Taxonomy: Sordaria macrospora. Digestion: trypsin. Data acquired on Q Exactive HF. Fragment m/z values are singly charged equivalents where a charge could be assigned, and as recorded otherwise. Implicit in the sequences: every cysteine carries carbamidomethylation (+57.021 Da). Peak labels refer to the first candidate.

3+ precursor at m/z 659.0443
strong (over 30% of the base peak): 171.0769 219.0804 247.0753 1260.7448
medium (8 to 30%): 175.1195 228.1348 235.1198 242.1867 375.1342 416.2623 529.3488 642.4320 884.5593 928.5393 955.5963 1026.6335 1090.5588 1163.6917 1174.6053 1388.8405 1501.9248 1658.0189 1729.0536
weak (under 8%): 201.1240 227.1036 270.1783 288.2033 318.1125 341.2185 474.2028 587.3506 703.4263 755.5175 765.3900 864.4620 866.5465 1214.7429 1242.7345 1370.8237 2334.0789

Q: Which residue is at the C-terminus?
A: Arginine (R)

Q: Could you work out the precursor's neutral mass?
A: 1974.111 Da = 3 × (m/z − 1.00728).

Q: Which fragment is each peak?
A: 175.1195 [y1+ +R], 288.2033 [y2+ +I], 416.2623 [y4+ +GA], 529.3488 [y5+ +I], 642.4320 [y6+ +L], 755.5175 [y7+ +L], 884.5593 [y8+ +T[Formyl]], 955.5963 [y9+ +A], 1026.6335 [y10+ +A], 1163.6917 [y11+ +H], 1260.7448 [y12+ +P], 1388.8405 [y13+ +K], 1501.9248 [y14+ +L], 1658.0189 [y16+ +GV], 1729.0536 [y17+ +A], 247.0753 [b2+ +DM], 318.1125 [b3+ +A], 375.1342 [b4+ +G], 474.2028 [b5+ +V], 866.5465 [y8-H2O+], 1242.7345 [y12-H2O+], 1370.8237 [y13-H2O+], 219.0804 [a2+], 228.1348 [internal-AGV], 235.1198 [internal-PH], 242.1867 [internal-LK], 341.2185 [internal-AGVL]

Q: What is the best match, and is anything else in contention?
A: DMAGVLKPHAAT[Formyl]LLIGAIR
Certainty: good
Other candidates: none

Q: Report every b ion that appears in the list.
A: b2, b3, b4 and b5.

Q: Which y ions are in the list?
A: y1, y2, y4, y5, y6, y7, y8, y9, y10, y11, y12, y13, y14, y16 and y17.